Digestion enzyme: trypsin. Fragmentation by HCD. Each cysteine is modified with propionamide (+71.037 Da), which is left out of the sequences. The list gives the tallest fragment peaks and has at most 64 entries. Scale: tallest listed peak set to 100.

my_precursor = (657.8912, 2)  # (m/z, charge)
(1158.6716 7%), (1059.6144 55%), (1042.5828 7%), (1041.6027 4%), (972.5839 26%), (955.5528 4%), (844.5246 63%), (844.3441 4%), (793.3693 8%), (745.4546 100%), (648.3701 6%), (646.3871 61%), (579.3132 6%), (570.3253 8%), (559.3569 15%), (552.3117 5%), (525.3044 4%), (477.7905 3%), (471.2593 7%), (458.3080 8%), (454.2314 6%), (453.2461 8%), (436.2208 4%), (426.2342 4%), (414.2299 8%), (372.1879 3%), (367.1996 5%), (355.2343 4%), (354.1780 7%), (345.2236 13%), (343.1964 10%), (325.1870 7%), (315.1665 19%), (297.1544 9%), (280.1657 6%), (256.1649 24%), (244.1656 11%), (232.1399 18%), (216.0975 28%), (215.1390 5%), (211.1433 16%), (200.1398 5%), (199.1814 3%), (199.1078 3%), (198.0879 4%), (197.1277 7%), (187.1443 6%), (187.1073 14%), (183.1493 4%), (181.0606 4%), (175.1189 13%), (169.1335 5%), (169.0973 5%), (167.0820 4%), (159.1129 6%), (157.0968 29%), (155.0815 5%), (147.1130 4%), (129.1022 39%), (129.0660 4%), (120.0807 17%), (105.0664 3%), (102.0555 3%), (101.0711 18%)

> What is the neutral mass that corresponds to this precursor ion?
Taking the proton mass 1.00728 off the m/z and then multiplying by 2 gives 1313.768 Da.

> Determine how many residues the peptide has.
Length: 13 residues.

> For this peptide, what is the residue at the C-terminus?
Arginine [R].

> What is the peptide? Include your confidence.
GVVSQVVSTILGR (0.99)

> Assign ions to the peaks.
101.0711 imm(Q) | 129.1022 a2 | 157.0968 b2 | 159.1129 internal VS-28 | 169.0973 internal VS-18 | 175.1189 y1 | 187.1073 internal VS | 187.1443 internal TI-28 | 197.1277 internal TI-18 | 198.0879 internal SQ-18 | 215.1390 internal TI | 216.0975 internal SQ | 232.1399 y2 | 256.1649 b3 | 297.1544 internal VSQ-18 | 315.1665 internal VSQ | 325.1870 b4-18 | 343.1964 b4 | 345.2236 y3 | 453.2461 b5-18 | 454.2314 b5-17 | 458.3080 y4 | 471.2593 b5 | 477.7905 y9-18^2+ | 552.3117 b6-18 | 559.3569 y5 | 570.3253 b6 | 646.3871 y6 | 745.4546 y7 | 844.5246 y8 | 955.5528 y9-17 | 972.5839 y9 | 1041.6027 y10-18 | 1042.5828 y10-17 | 1059.6144 y10 | 1158.6716 y11

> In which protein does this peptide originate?
Uncharacterized protein (PANT1444_LOCUS21585, A0A7S0NGF3, Phaeocystis antarctica), residues 215 to 227.

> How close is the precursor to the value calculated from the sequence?
We calculate m/z 657.8906, so the error is +0.9 ppm.

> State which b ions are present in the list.
b2, b3, b4, b5 and b6.

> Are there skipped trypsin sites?
The peptide contains none.